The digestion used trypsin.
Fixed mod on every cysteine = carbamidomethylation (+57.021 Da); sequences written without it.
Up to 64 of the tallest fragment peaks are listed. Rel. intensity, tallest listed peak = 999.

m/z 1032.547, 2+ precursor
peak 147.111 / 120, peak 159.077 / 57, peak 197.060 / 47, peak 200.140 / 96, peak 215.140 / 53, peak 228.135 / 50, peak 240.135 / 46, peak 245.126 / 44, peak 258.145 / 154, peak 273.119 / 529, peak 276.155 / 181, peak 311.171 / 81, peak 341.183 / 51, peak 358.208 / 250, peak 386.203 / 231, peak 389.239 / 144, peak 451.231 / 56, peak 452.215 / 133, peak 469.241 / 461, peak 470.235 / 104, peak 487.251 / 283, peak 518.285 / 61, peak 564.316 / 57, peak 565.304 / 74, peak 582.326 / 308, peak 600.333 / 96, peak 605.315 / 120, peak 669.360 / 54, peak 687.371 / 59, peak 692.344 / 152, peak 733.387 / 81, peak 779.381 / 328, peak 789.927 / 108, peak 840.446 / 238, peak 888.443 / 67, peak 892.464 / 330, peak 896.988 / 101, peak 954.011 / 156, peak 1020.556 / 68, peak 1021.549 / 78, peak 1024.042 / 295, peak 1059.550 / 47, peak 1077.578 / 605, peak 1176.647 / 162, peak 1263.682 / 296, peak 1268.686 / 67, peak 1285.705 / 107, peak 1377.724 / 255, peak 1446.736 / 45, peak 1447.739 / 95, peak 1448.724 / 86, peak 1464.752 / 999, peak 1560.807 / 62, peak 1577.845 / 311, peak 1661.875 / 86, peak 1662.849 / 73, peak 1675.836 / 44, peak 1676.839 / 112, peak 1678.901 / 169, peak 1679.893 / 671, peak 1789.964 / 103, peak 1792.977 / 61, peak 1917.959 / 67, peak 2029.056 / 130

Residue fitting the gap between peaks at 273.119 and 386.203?
That is a gap of 113.084, so it matches leucine or isoleucine (L/I) (residue mass 113.084).

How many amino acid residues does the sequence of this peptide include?
It has 20 residues.

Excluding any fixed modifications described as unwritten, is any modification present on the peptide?
The answer is no.

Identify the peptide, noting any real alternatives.
SANITISNSVGKLSSSEIEK
Confidence: 0.99
Also possible: none

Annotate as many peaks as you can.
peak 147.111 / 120 [y1], peak 159.077 / 57 [b2], peak 197.060 / 47 [unassigned], peak 200.140 / 96 [internal-NI-CO], peak 215.140 / 53 [internal-IT], peak 228.135 / 50 [internal-NI], peak 240.135 / 46 [unassigned], peak 245.126 / 44 [a3], peak 258.145 / 154 [y2-H2O], peak 273.119 / 529 [b3], peak 276.155 / 181 [y2], peak 311.171 / 81 [unassigned], peak 341.183 / 51 [unassigned], peak 358.208 / 250 [a4], peak 386.203 / 231 [b4], peak 389.239 / 144 [y3], peak 451.231 / 56 [unassigned], peak 452.215 / 133 [unassigned], peak 469.241 / 461 [b5-H2O], peak 470.235 / 104 [unassigned], peak 487.251 / 283 [b5], peak 518.285 / 61 [y4], peak 564.316 / 57 [unassigned], peak 565.304 / 74 [unassigned], peak 582.326 / 308 [b6-H2O], peak 600.333 / 96 [b6], peak 605.315 / 120 [y5], peak 669.360 / 54 [b7-H2O], peak 687.371 / 59 [b7], peak 692.344 / 152 [y6], peak 733.387 / 81 [unassigned], peak 779.381 / 328 [y7], peak 789.927 / 108 [unassigned], peak 840.446 / 238 [unassigned], peak 888.443 / 67 [b9], peak 892.464 / 330 [y8], peak 896.988 / 101 [unassigned], peak 954.011 / 156 [unassigned], peak 1020.556 / 68 [y9], peak 1021.549 / 78 [unassigned], peak 1024.042 / 295 [prec-NH3^2], peak 1059.550 / 47 [unassigned], peak 1077.578 / 605 [y10], peak 1176.647 / 162 [y11], peak 1263.682 / 296 [y12], peak 1268.686 / 67 [b13-NH3], peak 1285.705 / 107 [b13], peak 1377.724 / 255 [y13], peak 1446.736 / 45 [y14-H2O], peak 1447.739 / 95 [y14-NH3], peak 1448.724 / 86 [unassigned], peak 1464.752 / 999 [y14], peak 1560.807 / 62 [y15-NH3], peak 1577.845 / 311 [y15], peak 1661.875 / 86 [y16-NH3], peak 1662.849 / 73 [unassigned], peak 1675.836 / 44 [b17], peak 1676.839 / 112 [unassigned], peak 1678.901 / 169 [y16], peak 1679.893 / 671 [unassigned], peak 1789.964 / 103 [unassigned], peak 1792.977 / 61 [unassigned], peak 1917.959 / 67 [b19], peak 2029.056 / 130 [unassigned]

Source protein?
non-chaperonin molecular chaperone ATPase (SMACR_04972, A0A8S8ZGD3), residues 588 to 607.

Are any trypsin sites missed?
The count is 1, after K12.

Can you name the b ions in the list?
b2, b3, b4, b5, b6, b7, b9, b13, b17 and b19.